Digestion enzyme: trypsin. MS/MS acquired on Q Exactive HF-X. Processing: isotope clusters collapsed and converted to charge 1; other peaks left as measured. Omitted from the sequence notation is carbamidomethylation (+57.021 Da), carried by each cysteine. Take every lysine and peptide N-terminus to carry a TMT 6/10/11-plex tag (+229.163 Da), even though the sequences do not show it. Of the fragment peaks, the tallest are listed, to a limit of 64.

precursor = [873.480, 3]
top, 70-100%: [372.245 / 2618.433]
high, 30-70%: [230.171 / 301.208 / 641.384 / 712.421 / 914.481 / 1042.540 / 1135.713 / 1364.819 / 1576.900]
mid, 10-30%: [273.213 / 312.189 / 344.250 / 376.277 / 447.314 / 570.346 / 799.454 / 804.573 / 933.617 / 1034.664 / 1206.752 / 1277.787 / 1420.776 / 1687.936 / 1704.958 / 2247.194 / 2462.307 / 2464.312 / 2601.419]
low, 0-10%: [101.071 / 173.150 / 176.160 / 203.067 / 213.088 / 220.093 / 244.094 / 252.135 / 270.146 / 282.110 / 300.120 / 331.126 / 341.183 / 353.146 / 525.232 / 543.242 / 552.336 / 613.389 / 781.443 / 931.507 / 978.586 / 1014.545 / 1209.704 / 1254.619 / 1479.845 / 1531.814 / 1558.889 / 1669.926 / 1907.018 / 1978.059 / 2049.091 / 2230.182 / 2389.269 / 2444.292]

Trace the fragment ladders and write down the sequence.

A neutral mass of 2617.418 Da follows from the precursor at m/z 873.480 with charge 3+.

y ions: C-terminus first, starting mass water plus a proton (19.018):
y1 376.277: +357.259 = K(+229.16)
y2 447.314: +71.037 = A
y3 804.573: +357.259 = K(+229.16)
y4 933.617: +129.044 = E
y5 1034.664: +101.047 = T
y6 1135.713: +101.049 = T
y7 1206.752: +71.039 = A
y8 1277.787: +71.035 = A
y9 1364.819: +87.032 = S
y10 1479.845: +115.026 = D
y11 1576.900: +97.055 = P
y12 1704.958: +128.058 = Q
y14 1907.018: +202.060 = maybe A + M, or D + S; order not shown
y15 1978.059: +71.041 = A
y16 2049.091: +71.032 = A
y18 2247.194: +198.103 = maybe P + T; order not shown
Remaining mass between the last y ion and MH+: 371.23 = a gap consistent with A + A, after taking off the terminal +229.16

b ions: N-terminus first, starting mass one proton (1.007):
b1 301.208: +300.201 = A with the terminal +229.16
b2 372.245: +71.037 = A
b4 570.346: +198.101 = maybe P + T; order not shown
b5 641.384: +71.038 = A
b6 712.421: +71.037 = A
b7 799.454: +87.033 = S
b8 914.481: +115.027 = D
b9 1042.540: +128.059 = Q
b11 1254.619: +212.079 = maybe D + P; order not shown

Reading, N- to C-terminus: AA{198.101}AASDQPDSAATTEKAK (unresolved stretches are given as masses).

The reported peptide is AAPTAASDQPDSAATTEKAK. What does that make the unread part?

PT accounts for the 198.101 gap (calc. 198.100).
The peptide's calculated mass is 2617.417 Da.

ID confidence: 99%
Ion assignments:
* 376.277 = y(1)
* 447.314 = y(2)
* 804.573 = y(3)
* 933.617 = y(4)
* 1034.664 = y(5)
* 1135.713 = y(6)
* 1206.752 = y(7)
* 1277.787 = y(8)
* 1364.819 = y(9)
* 1479.845 = y(10)
* 1576.900 = y(11)
* 1704.958 = y(12)
* 1907.018 = y(14)
* 1978.059 = y(15)
* 2049.091 = y(16)
* 2247.194 = y(18)
* 301.208 = b(1)
* 372.245 = b(2)
* 570.346 = b(4)
* 641.384 = b(5)
* 712.421 = b(6)
* 799.454 = b(7)
* 914.481 = b(8)
* 1042.540 = b(9)
* 1254.619 = b(11)
* 1558.889 = y(11)-18
* 1687.936 = y(12)-17
* 2230.182 = y(18)-17
* 552.336 = b(4)-18
* 781.443 = b(7)-18
* 273.213 = a(1)
* 344.250 = a(2)
* 613.389 = a(5)
* 1014.545 = a(9)
* 2618.433 = p
* 203.067 = internal SD
* 213.088 = internal PD
* 244.094 = internal DQ
* 252.135 = internal APT-18
* 270.146 = internal APT
* 282.110 = internal PDS-18
* 300.120 = internal PDS
* 331.126 = internal SDQ
* 341.183 = internal APTA
* 543.242 = internal PTAASD
* 101.071 = imm. Q
* 230.171 = tag ion